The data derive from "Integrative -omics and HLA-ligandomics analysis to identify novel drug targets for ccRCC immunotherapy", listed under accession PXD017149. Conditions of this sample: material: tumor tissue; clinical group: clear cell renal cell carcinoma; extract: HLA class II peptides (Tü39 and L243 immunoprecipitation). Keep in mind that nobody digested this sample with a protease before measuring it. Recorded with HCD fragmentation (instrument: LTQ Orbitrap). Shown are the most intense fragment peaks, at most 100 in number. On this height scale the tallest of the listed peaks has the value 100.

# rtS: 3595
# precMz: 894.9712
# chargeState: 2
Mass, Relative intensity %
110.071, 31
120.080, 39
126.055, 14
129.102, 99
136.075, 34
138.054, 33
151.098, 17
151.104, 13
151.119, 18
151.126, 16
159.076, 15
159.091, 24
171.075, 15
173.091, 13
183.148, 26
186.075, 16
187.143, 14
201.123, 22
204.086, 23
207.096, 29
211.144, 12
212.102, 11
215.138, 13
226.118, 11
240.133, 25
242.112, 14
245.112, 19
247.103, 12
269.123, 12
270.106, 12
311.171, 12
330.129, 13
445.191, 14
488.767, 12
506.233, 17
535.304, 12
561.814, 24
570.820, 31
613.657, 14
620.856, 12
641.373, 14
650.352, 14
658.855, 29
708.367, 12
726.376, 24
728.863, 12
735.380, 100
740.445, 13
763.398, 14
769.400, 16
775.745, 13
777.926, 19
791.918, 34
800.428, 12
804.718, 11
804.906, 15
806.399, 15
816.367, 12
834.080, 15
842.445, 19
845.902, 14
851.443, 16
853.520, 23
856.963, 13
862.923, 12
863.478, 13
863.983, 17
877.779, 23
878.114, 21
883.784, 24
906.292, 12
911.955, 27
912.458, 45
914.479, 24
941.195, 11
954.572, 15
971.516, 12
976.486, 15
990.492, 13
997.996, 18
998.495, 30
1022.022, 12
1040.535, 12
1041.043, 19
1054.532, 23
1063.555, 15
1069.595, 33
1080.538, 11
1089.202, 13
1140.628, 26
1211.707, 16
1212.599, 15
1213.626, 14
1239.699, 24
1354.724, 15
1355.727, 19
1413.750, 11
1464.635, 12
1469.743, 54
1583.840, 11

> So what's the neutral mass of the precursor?
First m/z − 1.00728, then × 2: 1787.928 Da.

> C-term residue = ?
That is serine (S).

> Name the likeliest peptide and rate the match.
1. EKQVRVLTDAVDDITS - highly likely

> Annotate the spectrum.
735.380: b13²⁺
1469.743: b13
791.918: b14²⁺
1069.595: b9
570.820: b10²⁺
207.096: y2
1140.628: b10
240.133: b2-H2O
726.376: b13-H2O²⁺
1239.699: b11
561.814: b10-H2O²⁺
853.520: b7
842.445: b15²⁺
1355.727: b12 iso1
1211.707: a11
954.572: b8
1354.724: b12
641.373: b5
445.191: DDIT internal
330.129: VDD internal
740.445: b6
535.304: b9²⁺

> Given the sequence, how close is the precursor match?
+0.7 ppm, based on a calculated m/z of 894.9705.

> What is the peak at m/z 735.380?
What appears at m/z 735.380 is b13²⁺, namely the first 13 residues (EKQVRVLTDAVDD), charge 2+.

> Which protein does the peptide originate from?
Catenin alpha-1 (CTNNA1, P35221), residues 492 to 507.

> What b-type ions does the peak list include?
b5, b6, b7, b8, b9, b10, b11, b12, b13, b14 and b15.